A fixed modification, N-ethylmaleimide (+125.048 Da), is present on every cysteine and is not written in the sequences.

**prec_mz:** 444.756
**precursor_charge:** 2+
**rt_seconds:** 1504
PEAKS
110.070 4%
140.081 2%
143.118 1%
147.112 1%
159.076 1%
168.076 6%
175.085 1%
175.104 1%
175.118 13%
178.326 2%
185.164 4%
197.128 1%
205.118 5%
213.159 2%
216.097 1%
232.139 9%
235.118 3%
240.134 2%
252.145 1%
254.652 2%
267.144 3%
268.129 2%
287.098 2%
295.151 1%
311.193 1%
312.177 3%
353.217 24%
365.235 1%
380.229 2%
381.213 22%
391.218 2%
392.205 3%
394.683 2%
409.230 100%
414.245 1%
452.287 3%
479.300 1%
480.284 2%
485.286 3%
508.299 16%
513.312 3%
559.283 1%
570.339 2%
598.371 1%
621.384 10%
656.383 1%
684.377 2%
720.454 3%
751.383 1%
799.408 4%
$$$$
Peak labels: {"110.070": "Imm-H", "175.118": "y_1", "185.164": "internal-VL-CO", "197.128": "internal-VP", "213.159": "internal-VL", "235.118": "internal-PH", "240.134": "a_3", "254.652": "y_4(2+)", "268.129": "b_3", "295.151": "y_2-NH3", "311.193": "y_5(2+)", "312.177": "y_2", "353.217": "a_4", "381.213": "b_4", "391.218": "y_3-H2O", "392.205": "y_3-NH3", "409.230": "y_3", "452.287": "a_5", "480.284": "b_5", "508.299": "y_4", "621.384": "y_5", "720.454": "y_6"}
Rank 1: (pyro)-QGVLVPHR
Probability correct: 99%
Modified residues: cyclisation to pyroglutamate on the N-terminus; Chemical formula: C40H65N13O10; Monoisotopic mass: 887.4977 Da; Share of listed intensity explained: 78%; Bond coverage: 6 of 7; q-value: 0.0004
Probably co-isolated: RGISVGGGDA [z=2] - b_4 414.245, b_5 513.312, b_6 570.339, b_8 684.377, b_9 799.408

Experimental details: The study's record names Yarrowia lipolytica and Rhodotorula toruloides. Experimental condition: strain: IFO0880; material: cells; method: label-free data-dependent acquisition, Orbitrap Fusion Lumos. Cleavage enzyme: trypsin. Frag. method: HCD.